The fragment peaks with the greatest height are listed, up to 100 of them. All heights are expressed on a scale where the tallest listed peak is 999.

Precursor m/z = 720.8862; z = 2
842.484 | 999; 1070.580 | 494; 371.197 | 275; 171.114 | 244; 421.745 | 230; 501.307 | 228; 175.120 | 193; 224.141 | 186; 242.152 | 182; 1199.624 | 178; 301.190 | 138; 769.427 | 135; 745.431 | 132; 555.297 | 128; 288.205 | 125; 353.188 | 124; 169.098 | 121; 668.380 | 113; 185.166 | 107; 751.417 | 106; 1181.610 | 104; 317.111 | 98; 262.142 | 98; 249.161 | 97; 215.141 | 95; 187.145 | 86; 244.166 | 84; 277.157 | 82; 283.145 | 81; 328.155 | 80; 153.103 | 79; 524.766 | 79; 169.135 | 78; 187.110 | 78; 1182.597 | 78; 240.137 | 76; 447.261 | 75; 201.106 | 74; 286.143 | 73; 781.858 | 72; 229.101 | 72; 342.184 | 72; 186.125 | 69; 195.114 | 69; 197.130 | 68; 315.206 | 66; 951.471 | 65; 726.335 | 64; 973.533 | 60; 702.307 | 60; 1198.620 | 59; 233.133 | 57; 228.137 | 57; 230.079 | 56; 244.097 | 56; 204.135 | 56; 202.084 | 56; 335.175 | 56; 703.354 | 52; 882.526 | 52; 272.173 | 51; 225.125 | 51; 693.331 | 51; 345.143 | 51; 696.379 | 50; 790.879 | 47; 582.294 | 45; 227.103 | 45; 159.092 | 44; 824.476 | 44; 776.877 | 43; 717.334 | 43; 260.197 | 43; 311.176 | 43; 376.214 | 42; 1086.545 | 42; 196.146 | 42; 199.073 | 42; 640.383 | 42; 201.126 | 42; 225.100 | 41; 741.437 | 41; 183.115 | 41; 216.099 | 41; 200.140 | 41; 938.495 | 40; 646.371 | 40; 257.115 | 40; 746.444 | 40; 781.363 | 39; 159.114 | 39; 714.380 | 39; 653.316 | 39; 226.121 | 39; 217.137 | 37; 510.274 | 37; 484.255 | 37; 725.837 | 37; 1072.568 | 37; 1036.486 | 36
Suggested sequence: AK[+42.0106]EPMPPFPASVK 0.60 or [+42.0106]-AKEPMPPFPASVK 0.30 or something else 0.10
The fragments leave the site open.
Protein: Gephyrin (BmGphn, A0A2Z6BY24)
Protein positions: 236-248
Species: Bombyx mori
Fragment assignments, taking the likeliest candidate:
501.307 y5
745.431 y7
842.484 y8
421.745 y8++
973.533 y9
1070.580 y10
1199.624 y11
242.152 b2
371.197 b3
315.206 y3-H2O
824.476 y8-H2O
1181.610 y11-H2O
1182.597 y11-NH3
224.141 b2-H2O
225.125 b2-NH3
353.188 b3-H2O
342.184 int(PPF)
510.274 int(PPFPA)

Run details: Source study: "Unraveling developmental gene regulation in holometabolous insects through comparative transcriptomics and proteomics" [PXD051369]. The sample was prepared from Bombyx mori. Conditions of this sample: material: whole animal; time: egg, freshly laid (white); stage: egg. Peptides were generated by digestion with trypsin. Spectra from Orbitrap Exploris 480, fragmentation method HCD.